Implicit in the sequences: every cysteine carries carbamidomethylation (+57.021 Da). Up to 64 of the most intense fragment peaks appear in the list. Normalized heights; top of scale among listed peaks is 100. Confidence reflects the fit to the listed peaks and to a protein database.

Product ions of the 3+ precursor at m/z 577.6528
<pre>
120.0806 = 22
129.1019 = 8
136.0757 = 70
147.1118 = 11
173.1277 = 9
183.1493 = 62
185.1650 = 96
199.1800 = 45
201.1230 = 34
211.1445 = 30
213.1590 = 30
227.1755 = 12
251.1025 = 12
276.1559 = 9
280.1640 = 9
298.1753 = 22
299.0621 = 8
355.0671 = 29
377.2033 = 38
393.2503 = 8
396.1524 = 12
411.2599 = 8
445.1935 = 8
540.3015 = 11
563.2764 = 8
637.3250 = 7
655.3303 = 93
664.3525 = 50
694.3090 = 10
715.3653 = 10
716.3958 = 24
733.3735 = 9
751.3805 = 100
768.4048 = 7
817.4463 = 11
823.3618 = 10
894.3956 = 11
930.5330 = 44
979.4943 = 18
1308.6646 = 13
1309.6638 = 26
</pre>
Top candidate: LVPISLEDLSSSITEK
Reliability: secure, 99%
Chemical formula: C76H131N17O28
Theoretical neutral mass: 1729.9349 Da
Mass error: +0.9 ppm
Matched intensity: 50%
Bonds covered: 8 of 15
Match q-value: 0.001
Source protein: Ataxin-2 C-terminal domain-containing protein (NEZAVI_LOCUS13744, A0A9P0HPR8)
Taxon: Nezara viridula
Observed mass: 1729.937 Da
Order taken from the database: L1-V2, P3-I4, S5-E7, D8-L9, S11-I13
Peak labels: {"y7": 751.3805, "a2": 185.1650, "int PISLED": 655.3303, "y6": 664.3525, "y3": 377.2033, "b2": 213.1590, "int PIS": 298.1753, "y9": 979.4943, "y12": 1308.6646, "int PISLE": 540.3015, "y1": 147.1118, "y7-H2O": 733.3735, "int PIS-H2O": 280.1640, "y2": 276.1559, "int PISL": 411.2599, "int SLED": 445.1935, "y1-H2O": 129.1019}

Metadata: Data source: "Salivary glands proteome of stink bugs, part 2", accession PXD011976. The material is from Nezara viridula. Recorded for this sample: material: salivary glands; sex and stage: mature female; extract: soluble protein extract, trypsin digest. Protein digestion was performed with trypsin. MS instrument: Q Exactive Plus.